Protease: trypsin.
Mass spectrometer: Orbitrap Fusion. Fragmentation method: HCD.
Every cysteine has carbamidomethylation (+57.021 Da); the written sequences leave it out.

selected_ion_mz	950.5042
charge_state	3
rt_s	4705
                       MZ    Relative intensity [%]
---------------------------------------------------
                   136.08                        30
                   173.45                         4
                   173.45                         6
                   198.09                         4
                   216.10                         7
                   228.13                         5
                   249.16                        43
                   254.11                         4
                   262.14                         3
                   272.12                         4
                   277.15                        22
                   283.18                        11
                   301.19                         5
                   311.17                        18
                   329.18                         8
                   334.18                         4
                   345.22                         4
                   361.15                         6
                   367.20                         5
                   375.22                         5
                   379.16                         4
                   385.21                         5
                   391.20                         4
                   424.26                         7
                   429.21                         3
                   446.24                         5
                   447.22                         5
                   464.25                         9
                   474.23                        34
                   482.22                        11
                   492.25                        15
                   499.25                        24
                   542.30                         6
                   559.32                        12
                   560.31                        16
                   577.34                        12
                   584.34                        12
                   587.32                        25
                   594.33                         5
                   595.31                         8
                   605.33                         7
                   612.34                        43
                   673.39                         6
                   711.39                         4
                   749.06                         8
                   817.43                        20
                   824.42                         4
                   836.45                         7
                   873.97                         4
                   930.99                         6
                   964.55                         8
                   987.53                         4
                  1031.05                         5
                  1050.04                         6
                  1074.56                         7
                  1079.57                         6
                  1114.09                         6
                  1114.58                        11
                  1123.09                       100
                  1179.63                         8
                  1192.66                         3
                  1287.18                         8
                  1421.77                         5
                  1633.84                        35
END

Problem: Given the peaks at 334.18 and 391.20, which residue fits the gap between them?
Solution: That is a gap of 57.02, so it matches glycine (G) (residue mass 57.02).

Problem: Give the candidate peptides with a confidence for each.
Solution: YLGGTIPSSLNIPDTQIDKYIGQLDK
Conf.: 0.99
Lower-ranked matches: none found

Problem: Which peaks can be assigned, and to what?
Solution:
- y2, 262.14
- y3, 375.22
- y5, 560.31
- y6, 673.39
- y7, 836.45
- y8, 964.55
- y9, 1079.57
- y10, 1192.66
- y12, 1421.77
- y12 2+, 711.39
- y14, 1633.84
- y14 2+, 817.43
- y15 2+, 873.97
- y16 2+, 930.99
- y17 2+, 987.53
- y18 2+, 1031.05
- y19 2+, 1074.56
- y20 2+, 1123.09
- y21 2+, 1179.63
- y24 2+, 1287.18
- b2, 277.15
- b3, 334.18
- b4, 391.20
- b5, 492.25
- b6, 605.33
- y5-H2O, 542.30
- y20-H2O 2+, 1114.09
- y20-NH3 2+, 1114.58
- b5-H2O, 474.23
- b6-H2O, 587.32
- a2, 249.16
- a5, 464.25
- a6, 577.34
- internal GGT-H2O, 198.09
- internal GGT, 216.10
- internal LN, 228.13
- internal PSS-H2O, 254.11
- internal PSS, 272.12
- internal LGGT, 329.18
- internal IPSS, 385.21
- internal PSSLN, 499.25
- internal PSSLNI, 612.34
- imm. Y, 136.08

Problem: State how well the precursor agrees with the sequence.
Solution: Computed m/z 950.5026, giving +1.7 ppm error.